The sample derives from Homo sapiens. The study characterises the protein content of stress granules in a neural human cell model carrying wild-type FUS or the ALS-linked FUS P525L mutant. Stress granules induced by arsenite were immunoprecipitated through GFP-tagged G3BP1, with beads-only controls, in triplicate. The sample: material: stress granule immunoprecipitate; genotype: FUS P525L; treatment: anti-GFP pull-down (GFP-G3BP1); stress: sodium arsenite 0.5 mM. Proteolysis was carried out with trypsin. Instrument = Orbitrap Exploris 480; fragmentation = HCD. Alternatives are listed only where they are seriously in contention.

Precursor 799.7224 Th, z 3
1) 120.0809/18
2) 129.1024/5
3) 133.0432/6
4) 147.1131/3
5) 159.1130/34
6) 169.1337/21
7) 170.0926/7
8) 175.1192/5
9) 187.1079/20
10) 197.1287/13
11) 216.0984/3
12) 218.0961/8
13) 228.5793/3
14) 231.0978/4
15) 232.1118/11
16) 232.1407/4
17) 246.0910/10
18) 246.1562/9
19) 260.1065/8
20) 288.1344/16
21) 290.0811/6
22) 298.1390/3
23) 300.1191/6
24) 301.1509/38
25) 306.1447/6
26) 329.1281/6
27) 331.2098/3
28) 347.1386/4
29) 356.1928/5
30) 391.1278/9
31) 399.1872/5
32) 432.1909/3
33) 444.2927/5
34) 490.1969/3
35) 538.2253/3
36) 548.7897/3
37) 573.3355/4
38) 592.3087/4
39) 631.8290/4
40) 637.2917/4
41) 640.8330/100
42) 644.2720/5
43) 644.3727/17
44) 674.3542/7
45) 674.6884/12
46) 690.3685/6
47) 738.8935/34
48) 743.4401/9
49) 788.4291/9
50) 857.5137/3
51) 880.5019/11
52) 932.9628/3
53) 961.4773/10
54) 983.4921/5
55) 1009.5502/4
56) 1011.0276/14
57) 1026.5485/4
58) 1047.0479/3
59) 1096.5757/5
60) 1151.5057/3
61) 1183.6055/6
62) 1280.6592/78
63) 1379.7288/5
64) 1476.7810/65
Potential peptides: {"SVNMTEC[+57.0215]VPVPSSEHVAEIVGR": 0.99}
Mods: carbamidomethylation on C7; Share of listed intensity explained: 81%; Backbone bonds with an ion: 19 of 21; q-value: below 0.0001; Measured neutral mass: 2396.145 Da
Peak annotations:
ion	m/z
immonium C(cam)	133.0432
a_2	159.1130
internal VP-CO	169.1337
y_1	175.1192
b_2	187.1079
internal VP	197.1287
internal NM-CO	218.0961
internal TE	231.0978
internal C[+57.0215]V-CO	232.1118
y_2	232.1407
internal NM	246.0910
internal C[+57.0215]V	260.1065
internal EC[+57.0215]	290.0811
b_3	301.1509
internal NMT-H2O	329.1281
y_3	331.2098
internal NMT	347.1386
internal TEC[+57.0215]	391.1278
b_4	432.1909
y_4	444.2927
internal TEC[+57.0215]V	490.1969
internal PSSEH	538.2253
y_10^2+	548.7897
y_5	573.3355
y_11^2+	592.3087
y_12-H2O^2+	631.8290
internal PSSEHV	637.2917
y_12^2+	640.8330
b_6-H2O	644.2720
y_6	644.3727
y_13^2+	690.3685
y_14^2+	738.8935
y_7	743.4401
y_15^2+	788.4291
y_8	880.5019
y_17^2+	932.9628
y_18^2+	983.4921
y_9	1009.5502
y_10	1096.5757
y_11	1183.6055
y_12	1280.6592
y_13	1379.7288
y_14	1476.7810